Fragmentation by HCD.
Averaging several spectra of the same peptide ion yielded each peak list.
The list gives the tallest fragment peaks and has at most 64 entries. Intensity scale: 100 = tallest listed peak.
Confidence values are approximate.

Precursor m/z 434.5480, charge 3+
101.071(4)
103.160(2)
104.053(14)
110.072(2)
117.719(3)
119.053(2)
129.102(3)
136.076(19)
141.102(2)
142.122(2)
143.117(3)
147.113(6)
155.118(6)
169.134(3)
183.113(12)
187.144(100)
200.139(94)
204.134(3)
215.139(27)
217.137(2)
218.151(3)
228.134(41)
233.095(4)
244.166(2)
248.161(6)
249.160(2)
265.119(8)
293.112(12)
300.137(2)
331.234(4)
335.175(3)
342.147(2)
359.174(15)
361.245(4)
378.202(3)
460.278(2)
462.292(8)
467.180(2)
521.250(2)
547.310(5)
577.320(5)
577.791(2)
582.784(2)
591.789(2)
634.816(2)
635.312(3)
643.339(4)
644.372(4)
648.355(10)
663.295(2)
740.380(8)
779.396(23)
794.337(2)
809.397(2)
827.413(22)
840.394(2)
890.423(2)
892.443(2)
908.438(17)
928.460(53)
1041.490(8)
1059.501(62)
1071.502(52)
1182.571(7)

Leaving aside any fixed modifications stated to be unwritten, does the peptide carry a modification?
Yes, it carries oxidation on M5.

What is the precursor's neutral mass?
1300.622 Da, where the mass equals 3 times (m/z − 1.00728).

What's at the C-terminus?
K, that is, lysine.

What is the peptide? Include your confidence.
TIYEM(ox)TSELAK
Assignment confidence: 99%

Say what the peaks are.
147.113 = y(1); 218.151 = y(2); 331.234 = y(3); 460.278 = y(4); 547.310 = y(5); 648.355 = y(6); 215.139 = b(2); 378.202 = b(3); 129.102 = y(1)-H2O; 200.139 = y(2)-H2O; 1182.571 = y(10)-H2O; 591.789 = y(10)-H2O²⁺; 187.144 = a(2); 104.053 = imm(M); 136.076 = imm(Y)

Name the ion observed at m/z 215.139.
The ion b(2) gives the peak at m/z 215.139; it corresponds to the first 2 residues (TI), charge 1+.

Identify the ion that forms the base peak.
m/z 187.144 = a(2); the first 2 residues (TI), charge 1+, minus CO.